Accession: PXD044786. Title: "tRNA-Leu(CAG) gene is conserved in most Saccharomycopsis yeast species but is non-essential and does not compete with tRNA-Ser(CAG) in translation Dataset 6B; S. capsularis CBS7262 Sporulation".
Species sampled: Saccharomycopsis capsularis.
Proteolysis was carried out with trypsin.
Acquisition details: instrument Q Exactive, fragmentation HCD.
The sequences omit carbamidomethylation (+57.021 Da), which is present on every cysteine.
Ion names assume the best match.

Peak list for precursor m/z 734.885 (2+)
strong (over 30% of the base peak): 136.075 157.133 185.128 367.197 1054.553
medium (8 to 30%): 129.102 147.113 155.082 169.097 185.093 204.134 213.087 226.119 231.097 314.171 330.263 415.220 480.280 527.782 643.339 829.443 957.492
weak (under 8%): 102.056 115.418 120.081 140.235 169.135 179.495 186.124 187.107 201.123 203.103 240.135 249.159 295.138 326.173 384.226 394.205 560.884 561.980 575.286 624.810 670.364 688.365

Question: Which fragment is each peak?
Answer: 147.113 y1 +K, 204.134 y2 +G, 367.197 y3 +Y, 480.280 y4 +L, 643.339 y5 +Y, 829.443 y7 +SV, 1054.553 y10 +PGA, 527.782 y10++, 185.128 b2 +AL, 314.171 b3 +E, 415.220 b4 +T, 129.102 y1-H2O, 186.124 y2-H2O, 187.107 y2-NH3, 157.133 a2, 155.082 int(PG), 203.103 int(ET-CO), 213.087 int(ET-H2O), 226.119 int(PGA), 231.097 int(ET), 102.056 imm. E, 136.075 imm. Y

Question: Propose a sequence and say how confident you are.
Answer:
1. ALETPGASVYLYGK, 99%

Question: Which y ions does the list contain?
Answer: y1, y2, y3, y4, y5, y7 and y10.

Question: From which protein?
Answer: Phosphoribosylaminoimidazole carboxylase (DASC09_013710, A0AAV5QH96, Saccharomycopsis crataegensis), residues 338 to 351.